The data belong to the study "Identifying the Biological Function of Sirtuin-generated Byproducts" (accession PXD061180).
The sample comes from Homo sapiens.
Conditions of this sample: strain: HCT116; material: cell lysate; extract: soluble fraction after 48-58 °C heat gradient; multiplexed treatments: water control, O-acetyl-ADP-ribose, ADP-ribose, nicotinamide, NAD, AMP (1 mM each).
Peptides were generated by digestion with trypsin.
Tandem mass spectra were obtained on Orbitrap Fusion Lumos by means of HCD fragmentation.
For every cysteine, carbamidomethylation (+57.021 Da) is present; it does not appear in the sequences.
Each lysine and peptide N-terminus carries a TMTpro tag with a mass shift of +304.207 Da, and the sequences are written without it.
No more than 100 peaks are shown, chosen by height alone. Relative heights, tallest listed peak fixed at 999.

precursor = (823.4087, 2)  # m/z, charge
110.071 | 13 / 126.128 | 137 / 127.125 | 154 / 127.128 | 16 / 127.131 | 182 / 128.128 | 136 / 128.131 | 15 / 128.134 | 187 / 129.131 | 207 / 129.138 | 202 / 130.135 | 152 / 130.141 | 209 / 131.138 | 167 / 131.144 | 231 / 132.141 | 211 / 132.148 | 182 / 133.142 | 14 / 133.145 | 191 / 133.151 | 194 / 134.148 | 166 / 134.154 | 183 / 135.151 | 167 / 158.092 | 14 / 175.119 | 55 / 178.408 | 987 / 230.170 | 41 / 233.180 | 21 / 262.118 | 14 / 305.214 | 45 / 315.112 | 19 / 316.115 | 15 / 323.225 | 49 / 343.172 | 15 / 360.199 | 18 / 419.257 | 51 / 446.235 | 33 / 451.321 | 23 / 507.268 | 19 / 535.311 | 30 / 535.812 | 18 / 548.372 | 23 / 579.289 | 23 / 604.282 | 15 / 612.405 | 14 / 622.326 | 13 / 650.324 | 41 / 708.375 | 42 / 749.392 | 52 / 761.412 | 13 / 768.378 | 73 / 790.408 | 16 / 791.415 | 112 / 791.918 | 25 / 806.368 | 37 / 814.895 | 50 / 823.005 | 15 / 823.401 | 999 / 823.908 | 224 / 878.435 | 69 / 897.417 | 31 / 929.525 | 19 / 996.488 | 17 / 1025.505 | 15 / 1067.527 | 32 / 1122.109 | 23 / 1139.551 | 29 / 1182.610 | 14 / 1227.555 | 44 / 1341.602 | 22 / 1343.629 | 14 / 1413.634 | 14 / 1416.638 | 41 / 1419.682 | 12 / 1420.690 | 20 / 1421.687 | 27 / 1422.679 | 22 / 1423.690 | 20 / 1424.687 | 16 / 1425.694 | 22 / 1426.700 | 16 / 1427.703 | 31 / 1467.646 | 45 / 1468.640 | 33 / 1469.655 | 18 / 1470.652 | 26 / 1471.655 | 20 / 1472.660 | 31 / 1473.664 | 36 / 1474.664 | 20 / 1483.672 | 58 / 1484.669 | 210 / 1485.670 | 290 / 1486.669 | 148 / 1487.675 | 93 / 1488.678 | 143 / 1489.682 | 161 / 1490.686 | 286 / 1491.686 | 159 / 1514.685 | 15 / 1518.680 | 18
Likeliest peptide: NCAVEFNFGQR
Conf.: 99%
Molecular formula: C65[13C]7H109N19[15N]2O21S; Mass error: +1.5 ppm; Explained intensity: 59%; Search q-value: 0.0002; Organism: Homo sapiens; Observed mass: 1644.803 Da; Order not shown by the fragments: none
Interpreted peaks: y1 at 175.119, y3 at 360.199, y4 at 507.268, y6 at 768.378, y7 at 897.417, y8 at 996.488, y9 at 1067.527, y10 at 1227.555, b1 at 419.257, b2 at 579.289, b3 at 650.324, b4 at 749.392, b5 at 878.435, b6 at 1025.505, b7 at 1139.551, b9 at 1343.629, y1-17 at 158.092, y3-17 at 343.172, y5-17 at 604.282, a3 at 622.326, parent-17^2 at 814.895, parent^2 at 823.401, intact tag at 305.214, reporter ion at 126.128, reporter ion at 127.125, reporter ion at 127.128, reporter ion at 127.131, reporter ion at 128.128, reporter ion at 128.131, reporter ion at 128.134, reporter ion at 129.131, reporter ion at 129.138, reporter ion at 130.135, reporter ion at 130.141, reporter ion at 131.138, reporter ion at 131.144, reporter ion at 132.141, reporter ion at 132.148, reporter ion at 133.142, reporter ion at 133.145, reporter ion at 133.151, reporter ion at 134.148, reporter ion at 134.154, reporter ion at 135.151, parent^2 M+1 at 823.908